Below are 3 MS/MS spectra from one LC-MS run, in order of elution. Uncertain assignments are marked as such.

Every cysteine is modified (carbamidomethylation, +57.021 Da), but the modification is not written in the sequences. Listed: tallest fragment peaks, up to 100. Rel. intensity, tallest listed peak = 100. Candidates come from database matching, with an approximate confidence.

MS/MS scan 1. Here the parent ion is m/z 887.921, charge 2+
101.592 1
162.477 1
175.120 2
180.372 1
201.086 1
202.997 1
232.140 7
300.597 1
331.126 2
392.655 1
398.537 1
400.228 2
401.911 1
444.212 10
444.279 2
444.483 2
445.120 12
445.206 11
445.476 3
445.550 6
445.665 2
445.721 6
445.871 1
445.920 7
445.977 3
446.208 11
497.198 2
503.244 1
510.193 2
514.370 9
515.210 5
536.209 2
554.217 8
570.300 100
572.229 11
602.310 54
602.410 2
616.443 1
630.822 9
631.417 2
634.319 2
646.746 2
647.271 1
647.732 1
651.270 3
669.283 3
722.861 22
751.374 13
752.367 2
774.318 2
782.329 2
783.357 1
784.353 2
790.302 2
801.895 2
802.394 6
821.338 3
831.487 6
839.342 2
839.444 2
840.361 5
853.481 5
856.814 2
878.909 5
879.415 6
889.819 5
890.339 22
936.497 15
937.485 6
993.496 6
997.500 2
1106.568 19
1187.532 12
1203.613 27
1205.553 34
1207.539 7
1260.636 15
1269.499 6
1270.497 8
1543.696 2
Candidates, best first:
#1 GDTGPSGPP[Oxidation]GPP[Oxidation]GVP[Oxidation]GPAGR, 0.75
Assigned peaks: 570.300 y(6), 602.310 y(13)++, 1205.553 b(14), 1203.613 y(13), 722.861 y(16)++, 1106.568 y(12), 936.497 y(10), 1260.636 y(14), 751.374 y(17)++, 1187.532 b(14)-H2O, 572.229 b(7), 630.822 y(14)++, 554.217 b(7)-H2O, 232.140 y(2), 879.415 prec-NH3++, 993.496 y(11), 515.210 b(6), 878.909 prec-H2O++, 821.338 b(10)-H2O, 669.283 b(8), 651.270 b(8)-H2O, 497.198 b(6)-H2O, 400.228 y(4), 839.342 b(10), 1543.696 b(18), 839.444 y(9), 175.120 y(1), 801.895 y(18)++, 782.329 b(9), 331.126 b(4)

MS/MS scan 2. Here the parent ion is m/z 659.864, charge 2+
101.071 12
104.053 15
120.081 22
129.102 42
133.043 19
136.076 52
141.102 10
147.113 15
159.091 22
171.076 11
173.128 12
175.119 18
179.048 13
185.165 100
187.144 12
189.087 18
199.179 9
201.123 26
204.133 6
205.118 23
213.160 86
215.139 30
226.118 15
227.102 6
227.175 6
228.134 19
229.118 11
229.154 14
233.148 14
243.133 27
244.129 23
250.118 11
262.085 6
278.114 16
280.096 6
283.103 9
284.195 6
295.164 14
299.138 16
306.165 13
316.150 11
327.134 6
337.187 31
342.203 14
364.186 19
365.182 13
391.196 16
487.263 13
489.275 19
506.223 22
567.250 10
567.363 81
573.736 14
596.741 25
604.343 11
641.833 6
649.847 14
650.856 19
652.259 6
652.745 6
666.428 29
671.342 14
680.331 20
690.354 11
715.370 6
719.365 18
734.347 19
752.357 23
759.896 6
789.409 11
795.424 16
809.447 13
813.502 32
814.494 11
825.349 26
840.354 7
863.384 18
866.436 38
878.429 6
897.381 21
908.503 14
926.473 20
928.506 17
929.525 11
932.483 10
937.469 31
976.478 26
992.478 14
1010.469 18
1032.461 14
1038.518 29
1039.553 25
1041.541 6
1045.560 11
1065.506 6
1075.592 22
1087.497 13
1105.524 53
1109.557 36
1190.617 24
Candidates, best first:
#1 KDFDFVPPVVR, 0.99
Modifications: none
Backbone bonds with an ion: 7 of 10
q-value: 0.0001
Source protein: Complement C3 (C3, P01024)
Termini: one end was not made by the enzyme
Assigned peaks: 567.363 y(5), 813.502 y(7), 666.428 y(6), 1190.617 y(10), 244.129 b(2), 752.357 b(6), 506.223 b(4), 120.081 F immonium, 1075.592 y(9), 650.856 prec-H2O++, 734.347 b(6)-H2O, 175.119 y(1), 391.196 b(3), 226.118 b(2)-H2O, 227.102 b(2)-NH3

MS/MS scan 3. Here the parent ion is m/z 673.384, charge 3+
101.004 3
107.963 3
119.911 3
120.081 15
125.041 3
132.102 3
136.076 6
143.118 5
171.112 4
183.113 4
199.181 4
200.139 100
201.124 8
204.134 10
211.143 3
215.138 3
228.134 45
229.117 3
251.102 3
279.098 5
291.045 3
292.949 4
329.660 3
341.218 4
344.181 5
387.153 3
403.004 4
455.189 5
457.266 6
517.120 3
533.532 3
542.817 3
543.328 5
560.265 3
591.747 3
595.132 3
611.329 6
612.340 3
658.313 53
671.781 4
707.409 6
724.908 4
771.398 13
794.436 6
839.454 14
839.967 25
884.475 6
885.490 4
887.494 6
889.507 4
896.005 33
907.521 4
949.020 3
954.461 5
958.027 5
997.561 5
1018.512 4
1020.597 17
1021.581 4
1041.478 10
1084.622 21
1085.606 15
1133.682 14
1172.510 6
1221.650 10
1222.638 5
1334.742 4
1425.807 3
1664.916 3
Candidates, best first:
#1 NIITEIIHSILLPNQN[Deamidated]GK, 0.80
#2 NIITEIIHSILLPN[Deamidated]QNGK, 0.15
The site of the modification is ambiguous.
Source protein: BPI fold-containing family B member 1 (BPIFB1, Q8TDL5)
Assigned peaks (first sequence): 200.139 a(2), 658.313 y(6), 228.134 b(2), 896.005 y(16)++, 839.454 y(15)++, 771.398 y(7), 1221.650 y(11), 204.134 y(2), 201.124 int SI, 457.266 int IITE, 611.329 y(11)++, 884.475 y(8), 887.494 y(16)-NH3++, 455.189 int PNQN[Deamidated], 344.181 int ITE, 997.561 y(9), 341.218 b(3), 183.113 int SI-H2O, 1021.581 b(9), 1334.742 y(12), 211.143 int LP, 215.138 int IT, 329.660 y(6)++

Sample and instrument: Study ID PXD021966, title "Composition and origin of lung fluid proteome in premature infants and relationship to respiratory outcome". Source species: Homo sapiens. Peptides were generated by digestion with trypsin. Precursors were fragmented using HCD; instrument: Q Exactive.